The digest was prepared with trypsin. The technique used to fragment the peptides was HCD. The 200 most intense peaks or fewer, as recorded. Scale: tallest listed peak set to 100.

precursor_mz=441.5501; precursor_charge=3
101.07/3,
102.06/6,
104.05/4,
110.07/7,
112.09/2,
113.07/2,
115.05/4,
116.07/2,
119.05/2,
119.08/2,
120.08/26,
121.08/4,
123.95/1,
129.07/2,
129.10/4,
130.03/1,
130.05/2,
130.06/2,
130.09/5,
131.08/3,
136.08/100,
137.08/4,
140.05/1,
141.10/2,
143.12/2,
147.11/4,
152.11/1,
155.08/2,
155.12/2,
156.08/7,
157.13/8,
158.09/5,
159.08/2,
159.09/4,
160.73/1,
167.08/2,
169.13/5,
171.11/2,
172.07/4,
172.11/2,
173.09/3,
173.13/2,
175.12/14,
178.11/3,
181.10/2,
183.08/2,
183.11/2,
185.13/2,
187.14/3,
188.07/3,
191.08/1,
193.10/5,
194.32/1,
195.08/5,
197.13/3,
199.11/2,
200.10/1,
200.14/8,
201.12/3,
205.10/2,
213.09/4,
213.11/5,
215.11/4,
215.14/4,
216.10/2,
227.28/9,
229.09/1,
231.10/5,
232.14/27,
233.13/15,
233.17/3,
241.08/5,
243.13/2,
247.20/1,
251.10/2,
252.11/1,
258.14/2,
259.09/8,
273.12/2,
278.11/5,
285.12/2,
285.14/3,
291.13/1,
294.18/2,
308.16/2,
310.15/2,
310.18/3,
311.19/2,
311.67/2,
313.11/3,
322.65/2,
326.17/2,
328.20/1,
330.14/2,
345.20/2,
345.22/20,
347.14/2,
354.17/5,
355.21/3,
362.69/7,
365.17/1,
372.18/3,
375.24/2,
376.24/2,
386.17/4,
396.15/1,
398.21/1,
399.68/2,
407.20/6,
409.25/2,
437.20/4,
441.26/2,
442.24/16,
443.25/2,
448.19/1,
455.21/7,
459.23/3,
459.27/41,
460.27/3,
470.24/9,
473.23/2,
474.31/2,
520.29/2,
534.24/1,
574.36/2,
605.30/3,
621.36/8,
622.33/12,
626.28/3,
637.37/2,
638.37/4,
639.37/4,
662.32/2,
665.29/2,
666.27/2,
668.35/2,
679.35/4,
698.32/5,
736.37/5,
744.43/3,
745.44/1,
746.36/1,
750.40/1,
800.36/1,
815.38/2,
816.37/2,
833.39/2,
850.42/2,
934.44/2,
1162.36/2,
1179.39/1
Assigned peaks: y1 +R 175.12 | y2 +G 232.14 | y3 +I 345.22 | y4 +N 459.27 | y5 +Y 622.33 | y5^2 311.67 | y6 +G 679.35 | y7 +G 736.37 | y8 +N 850.42 | b2 +EE 259.09 | b3 +L 372.18 | b4 +T 473.23 | y1-NH3 158.09 | y2-NH3 215.11 | y3-NH3 328.20 | y4-H2O 441.26 | y5-NH3 605.30 | y6-NH3 662.32 | y8-NH3 833.39 | y9-NH3 934.44 | b2-H2O 241.08 | b3-H2O 354.17 | b4-H2O 455.21 | b6-H2O 626.28 | a1 102.06 | a2 231.10 | internal GG 115.05 | internal IG-CO 143.12 | internal IG 171.11 | internal NG 172.07 | internal LT-CO 187.14 | internal LT-H2O 197.13 | internal LT 215.14 | internal TN 216.10 | internal NGG 229.09 | internal EL 243.13 | internal TNG 273.12 | internal YN 278.11 | internal TNGG 330.14 | immonium R-NH3 112.09 | immonium Y 136.08 | immonium Y M+1 137.08 | y4 M+1 460.27
Match: EELTNGGYNIGR 0.99
PTMs: none | Monoisotopic mass: 1321.6262 Da | Share of listed intensity explained: 49% | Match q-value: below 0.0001 | Residues whose order the peaks leave open: none